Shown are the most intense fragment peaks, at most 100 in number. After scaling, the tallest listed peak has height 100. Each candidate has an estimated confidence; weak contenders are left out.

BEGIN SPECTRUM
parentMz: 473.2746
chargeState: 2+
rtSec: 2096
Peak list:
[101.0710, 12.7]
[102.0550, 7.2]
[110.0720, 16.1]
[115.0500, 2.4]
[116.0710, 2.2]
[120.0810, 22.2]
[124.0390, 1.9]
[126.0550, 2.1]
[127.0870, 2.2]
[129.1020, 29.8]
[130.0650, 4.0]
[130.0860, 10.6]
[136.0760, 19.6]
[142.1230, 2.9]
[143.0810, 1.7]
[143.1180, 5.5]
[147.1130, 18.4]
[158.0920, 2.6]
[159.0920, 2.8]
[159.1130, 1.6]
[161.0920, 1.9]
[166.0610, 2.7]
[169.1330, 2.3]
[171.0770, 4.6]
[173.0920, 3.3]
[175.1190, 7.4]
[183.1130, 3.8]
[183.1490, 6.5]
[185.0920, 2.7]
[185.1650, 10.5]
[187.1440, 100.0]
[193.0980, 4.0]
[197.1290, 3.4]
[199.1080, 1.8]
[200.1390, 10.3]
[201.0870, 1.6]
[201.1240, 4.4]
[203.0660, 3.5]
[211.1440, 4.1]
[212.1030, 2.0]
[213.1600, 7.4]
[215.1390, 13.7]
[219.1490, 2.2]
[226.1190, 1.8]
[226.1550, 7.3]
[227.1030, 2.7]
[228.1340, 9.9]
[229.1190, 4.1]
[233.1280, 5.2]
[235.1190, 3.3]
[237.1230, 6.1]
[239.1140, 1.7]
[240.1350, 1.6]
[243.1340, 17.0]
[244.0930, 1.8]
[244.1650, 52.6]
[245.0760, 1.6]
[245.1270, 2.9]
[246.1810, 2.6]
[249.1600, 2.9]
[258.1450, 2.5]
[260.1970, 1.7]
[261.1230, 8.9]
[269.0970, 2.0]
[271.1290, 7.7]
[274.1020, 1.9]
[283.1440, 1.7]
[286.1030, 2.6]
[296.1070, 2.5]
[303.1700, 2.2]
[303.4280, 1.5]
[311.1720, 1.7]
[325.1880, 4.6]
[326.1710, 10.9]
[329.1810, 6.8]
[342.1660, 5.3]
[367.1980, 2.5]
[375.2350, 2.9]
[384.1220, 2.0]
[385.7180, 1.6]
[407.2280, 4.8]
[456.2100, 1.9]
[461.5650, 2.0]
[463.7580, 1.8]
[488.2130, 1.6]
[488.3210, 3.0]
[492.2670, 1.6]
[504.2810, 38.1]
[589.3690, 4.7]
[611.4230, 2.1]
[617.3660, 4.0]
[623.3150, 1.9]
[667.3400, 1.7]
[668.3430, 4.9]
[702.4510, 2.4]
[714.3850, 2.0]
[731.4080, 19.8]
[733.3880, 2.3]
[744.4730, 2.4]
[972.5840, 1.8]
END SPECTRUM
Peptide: TINIPYPK - very strong
Mods: none; Formula: C45H72N10O12; Monoisotopic mass: 944.5331 Da; Mass error: +1.6 ppm; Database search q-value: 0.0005; Organism: Homo sapiens; Measured neutral mass: 944.535 Da; Residues whose order the peaks leave open: T1-I2
Assigned peaks: a2 187.1440; y2 244.1650; y4 504.2810; y1-18 129.1020; y6 731.4080; immonium Y 136.0760; y1 147.1130; b2 215.1390; y1-17 130.0860; int. IN-28 200.1390; int. IN 228.1340; int. PY 261.1230; y2-18 226.1550; b3 329.1810; int. IP-28 183.1490; int. PY-28 233.1280; y3 407.2280; int. NIP 325.1880; int. IP 211.1440; y5 617.3660; b2-18 197.1290; y6-17 714.3850; b3-18 311.1720

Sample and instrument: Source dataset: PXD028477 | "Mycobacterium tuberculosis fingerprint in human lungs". Organisms in this study: Homo sapiens and Mycobacterium tuberculosis H37Rv. Recorded for this sample: material: exhaled breath condensate; extract: total protein, trypsin digest. The protein sample was treated with trypsin for digestion. MS/MS acquired on Q Exactive HF-X.